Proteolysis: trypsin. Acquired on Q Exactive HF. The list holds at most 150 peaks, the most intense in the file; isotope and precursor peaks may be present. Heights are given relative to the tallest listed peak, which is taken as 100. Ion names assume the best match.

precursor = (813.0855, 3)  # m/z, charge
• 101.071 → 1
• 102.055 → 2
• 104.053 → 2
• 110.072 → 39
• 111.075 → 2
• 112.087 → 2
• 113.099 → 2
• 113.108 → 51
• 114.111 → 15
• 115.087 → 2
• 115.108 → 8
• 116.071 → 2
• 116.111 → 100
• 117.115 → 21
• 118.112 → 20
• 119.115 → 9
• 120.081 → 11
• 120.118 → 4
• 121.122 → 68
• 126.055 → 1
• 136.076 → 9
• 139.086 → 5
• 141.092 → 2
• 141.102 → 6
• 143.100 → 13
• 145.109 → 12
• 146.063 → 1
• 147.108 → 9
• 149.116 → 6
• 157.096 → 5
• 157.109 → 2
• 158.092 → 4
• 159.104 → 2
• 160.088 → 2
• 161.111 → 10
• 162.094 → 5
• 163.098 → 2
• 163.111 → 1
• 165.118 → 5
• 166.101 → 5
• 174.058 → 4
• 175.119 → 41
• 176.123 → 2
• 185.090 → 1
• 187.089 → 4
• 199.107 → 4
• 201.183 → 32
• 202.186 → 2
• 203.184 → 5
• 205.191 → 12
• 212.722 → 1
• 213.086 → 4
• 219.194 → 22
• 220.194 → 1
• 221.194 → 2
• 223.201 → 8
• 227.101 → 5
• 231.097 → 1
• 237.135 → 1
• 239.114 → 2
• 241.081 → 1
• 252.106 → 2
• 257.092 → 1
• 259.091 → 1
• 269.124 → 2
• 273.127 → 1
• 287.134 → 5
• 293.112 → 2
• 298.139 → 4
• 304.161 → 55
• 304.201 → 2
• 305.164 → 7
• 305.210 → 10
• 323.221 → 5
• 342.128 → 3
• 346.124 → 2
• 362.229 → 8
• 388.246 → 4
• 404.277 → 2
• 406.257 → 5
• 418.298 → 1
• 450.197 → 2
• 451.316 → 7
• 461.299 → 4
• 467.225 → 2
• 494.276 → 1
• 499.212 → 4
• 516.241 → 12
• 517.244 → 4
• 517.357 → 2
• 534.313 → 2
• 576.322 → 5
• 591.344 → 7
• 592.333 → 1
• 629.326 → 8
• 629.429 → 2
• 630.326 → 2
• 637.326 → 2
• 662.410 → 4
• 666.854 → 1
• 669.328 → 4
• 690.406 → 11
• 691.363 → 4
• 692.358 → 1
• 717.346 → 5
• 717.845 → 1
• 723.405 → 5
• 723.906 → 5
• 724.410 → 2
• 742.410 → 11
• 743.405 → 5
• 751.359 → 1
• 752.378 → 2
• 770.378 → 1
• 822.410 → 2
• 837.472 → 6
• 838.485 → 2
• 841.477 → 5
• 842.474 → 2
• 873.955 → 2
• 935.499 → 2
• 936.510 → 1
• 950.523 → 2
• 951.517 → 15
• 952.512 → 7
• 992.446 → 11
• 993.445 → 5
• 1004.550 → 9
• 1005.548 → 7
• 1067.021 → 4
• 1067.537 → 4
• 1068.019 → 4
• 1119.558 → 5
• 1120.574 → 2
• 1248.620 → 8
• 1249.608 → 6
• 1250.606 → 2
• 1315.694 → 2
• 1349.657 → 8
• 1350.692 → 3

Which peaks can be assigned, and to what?
* 101.071 = Imm-Q
* 102.055 = Imm-E
* 110.072 = Imm-H
* 111.075 = Imm-H iso1
* 112.087 = Imm-R-NH3
* 113.108 = tag reporter
* 114.111 = tag reporter
* 115.108 = tag reporter
* 116.111 = tag reporter
* 117.115 = tag reporter
* 118.112 = tag reporter
* 119.115 = tag reporter
* 120.118 = tag reporter
* 121.122 = tag reporter
* 136.076 = Imm-Y
* 157.096 = int(GV)
* 157.109 = y1-H2O
* 158.092 = y1-NH3
* 175.119 = y1
* 176.123 = y1 iso1
* 185.090 = int(PD-CO)
* 213.086 = int(PD)
* 231.097 = int(TE)
* 239.114 = int(HT)
* 287.134 = y2-NH3
* 304.161 = y2
* 305.164 = y2 iso1
* 305.210 = intact tag
* 342.128 = int(PDE)
* 346.124 = int(TED)
* 406.257 = b1
* 499.212 = y4-NH3
* 516.241 = y4
* 517.244 = y4 iso1
* 534.313 = b2
* 591.344 = b3
* 629.326 = y5
* 630.326 = y5 iso1
* 662.410 = a4
* 690.406 = b4
* 717.346 = b10^2
* 717.845 = b10^2 iso1
* 742.410 = y6
* 837.472 = b5
* 841.477 = y7
* 842.474 = y7 iso1
* 951.517 = b6
* 952.512 = b6 iso1
* 1004.550 = y8
* 1005.548 = y8 iso1
* 1067.537 = b16^2
* 1119.558 = y9
* 1248.620 = y10
* 1349.657 = y11

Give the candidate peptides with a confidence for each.
(itraq8)-TQGVFNHTEDYVLLPDER (prob. 0.90)

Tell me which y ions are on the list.
y1, y2, y4, y5, y6, y7, y8, y9, y10 and y11.